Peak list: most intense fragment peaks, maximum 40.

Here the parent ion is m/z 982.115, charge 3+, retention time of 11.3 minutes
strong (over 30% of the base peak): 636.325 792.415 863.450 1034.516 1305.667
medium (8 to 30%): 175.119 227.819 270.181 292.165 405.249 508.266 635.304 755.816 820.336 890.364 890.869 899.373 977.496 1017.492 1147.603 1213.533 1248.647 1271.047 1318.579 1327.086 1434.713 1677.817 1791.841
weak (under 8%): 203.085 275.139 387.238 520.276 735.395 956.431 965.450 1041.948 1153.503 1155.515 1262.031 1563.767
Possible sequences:
* YKLDDMSYHNNEEGTLGNAGVGAFWR (almost certain)
Matched intensity: 89%; Backbone bonds with an ion: 18 of 25; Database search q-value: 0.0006
Peak identities: 1034.52 is y10 | 792.42 is y7 | 636.33 is y5 | 1305.67 is y13 | 863.45 is y8 | 292.17 is b2 | 1147.60 is y11 | 977.50 is y9 | 1327.09 is y24^2 | 1434.71 is y14 | 890.87 is b15-H2O^2 iso1 | 1318.58 is y24-NH3^2 | 405.25 is b3 | 899.37 is b15^2 | 755.82 is b12^2 | 175.12 is y1 | 890.36 is b15-H2O^2 | 820.34 is b13^2 | 1248.65 is y12 | 635.30 is b5 | 508.27 is y3 | 1017.49 is y10-NH3 | 1791.84 is y17 | 275.14 is b2-NH3 | 956.43 is y18-NH3^2 | 735.40 is y6 | 1153.50 is b9 | 1155.52 is y21^2 | 1262.03 is y23-NH3^2 | 387.24 is b3-H2O | 520.28 is b4 | 1563.77 is y15

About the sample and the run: Cleaved with trypsin. Acquisition instrument: Orbitrap Exploris 240.